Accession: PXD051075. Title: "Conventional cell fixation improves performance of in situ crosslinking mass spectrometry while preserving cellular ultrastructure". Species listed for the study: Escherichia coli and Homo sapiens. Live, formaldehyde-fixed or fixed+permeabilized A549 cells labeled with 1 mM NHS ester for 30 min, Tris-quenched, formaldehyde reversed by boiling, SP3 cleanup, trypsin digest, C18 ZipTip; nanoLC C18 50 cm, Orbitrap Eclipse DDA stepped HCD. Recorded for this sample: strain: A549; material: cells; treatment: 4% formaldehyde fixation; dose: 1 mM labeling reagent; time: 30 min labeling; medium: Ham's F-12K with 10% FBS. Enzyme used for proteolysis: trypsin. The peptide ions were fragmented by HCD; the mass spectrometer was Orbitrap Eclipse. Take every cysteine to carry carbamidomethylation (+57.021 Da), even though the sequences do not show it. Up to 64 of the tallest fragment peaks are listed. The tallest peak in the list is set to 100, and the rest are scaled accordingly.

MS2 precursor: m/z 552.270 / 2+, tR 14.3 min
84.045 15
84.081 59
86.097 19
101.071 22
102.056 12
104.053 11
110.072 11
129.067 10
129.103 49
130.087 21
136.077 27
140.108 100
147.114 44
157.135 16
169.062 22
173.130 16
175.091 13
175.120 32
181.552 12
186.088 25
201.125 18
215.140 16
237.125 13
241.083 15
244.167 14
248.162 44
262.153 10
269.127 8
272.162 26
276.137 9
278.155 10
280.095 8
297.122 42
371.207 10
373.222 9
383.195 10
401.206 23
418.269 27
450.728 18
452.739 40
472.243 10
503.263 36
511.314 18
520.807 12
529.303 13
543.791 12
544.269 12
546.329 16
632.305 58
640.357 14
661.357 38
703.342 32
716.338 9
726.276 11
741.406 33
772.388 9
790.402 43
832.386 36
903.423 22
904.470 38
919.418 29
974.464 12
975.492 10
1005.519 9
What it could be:
1. K(+56.03)SEAPSGESR, 0.90
Elemental formula: C44H74N14O19; Calculated mass: 1102.5255 Da; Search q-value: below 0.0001; Neutral mass: 1102.525 Da
Peak annotations:
84.045 15 immonium E-H2O
84.081 59 n/a
86.097 19 n/a
101.071 22 n/a
102.056 12 immonium E
104.053 11 n/a
110.072 11 n/a
129.067 10 n/a
129.103 49 n/a
130.087 21 n/a
136.077 27 n/a
140.108 100 n/a
147.114 44 n/a
157.135 16 a1
169.062 22 n/a
173.130 16 n/a
175.091 13 n/a
175.120 32 y1
181.552 12 n/a
186.088 25 n/a
201.125 18 n/a
215.140 16 n/a
237.125 13 n/a
241.083 15 n/a
244.167 14 a2
248.162 44 n/a
262.153 10 y2
269.127 8 n/a
272.162 26 b2
276.137 9 n/a
278.155 10 n/a
280.095 8 n/a
297.122 42 n/a
371.207 10 n/a
373.222 9 n/a
383.195 10 b3-H2O
401.206 23 b3
418.269 27 n/a
450.728 18 n/a
452.739 40 n/a
472.243 10 b4
503.263 36 n/a
511.314 18 n/a
520.807 12 n/a
529.303 13 n/a
543.791 12 n/a
544.269 12 n/a
546.329 16 n/a
632.305 58 y6
640.357 14 n/a
661.357 38 n/a
703.342 32 y7
716.338 9 n/a
726.276 11 n/a
741.406 33 n/a
772.388 9 n/a
790.402 43 n/a
832.386 36 y8
903.423 22 n/a
904.470 38 n/a
919.418 29 y9
974.464 12 n/a
975.492 10 n/a
1005.519 9 n/a